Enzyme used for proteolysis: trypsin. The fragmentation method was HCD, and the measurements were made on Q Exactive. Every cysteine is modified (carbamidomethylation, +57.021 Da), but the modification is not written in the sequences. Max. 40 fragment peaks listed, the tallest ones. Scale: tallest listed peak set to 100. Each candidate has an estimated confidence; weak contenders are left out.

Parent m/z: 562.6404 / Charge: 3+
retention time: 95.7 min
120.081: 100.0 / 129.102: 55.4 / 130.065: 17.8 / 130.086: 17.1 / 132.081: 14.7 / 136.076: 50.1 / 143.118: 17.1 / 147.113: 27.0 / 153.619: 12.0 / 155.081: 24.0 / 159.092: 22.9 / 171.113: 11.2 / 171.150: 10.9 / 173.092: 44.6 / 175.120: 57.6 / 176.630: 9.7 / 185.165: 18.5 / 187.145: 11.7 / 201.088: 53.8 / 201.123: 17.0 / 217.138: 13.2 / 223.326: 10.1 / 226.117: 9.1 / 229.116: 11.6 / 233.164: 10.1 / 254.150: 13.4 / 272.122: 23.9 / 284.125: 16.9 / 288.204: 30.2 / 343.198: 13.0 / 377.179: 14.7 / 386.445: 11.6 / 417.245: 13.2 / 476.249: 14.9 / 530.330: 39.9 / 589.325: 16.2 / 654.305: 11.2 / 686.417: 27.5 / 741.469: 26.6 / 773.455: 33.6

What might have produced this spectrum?
* AEAVEATLQSGVLEIR (high, 99%)

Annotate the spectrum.
a2 at 173.092, y1 at 175.120, b2 at 201.088, b3 at 272.122, y2 at 288.204, internal TLQ at 343.198, y3 at 417.245, y4 at 530.330, b7-H2O at 654.305, y6 at 686.417, y7 at 773.455

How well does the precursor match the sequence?
The calculated m/z is 562.6405, so the error is -0.1 ppm.

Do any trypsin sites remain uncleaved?
Zero.

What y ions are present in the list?
y1, y2, y3, y4, y6 and y7.

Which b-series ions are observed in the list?
b2 and b3.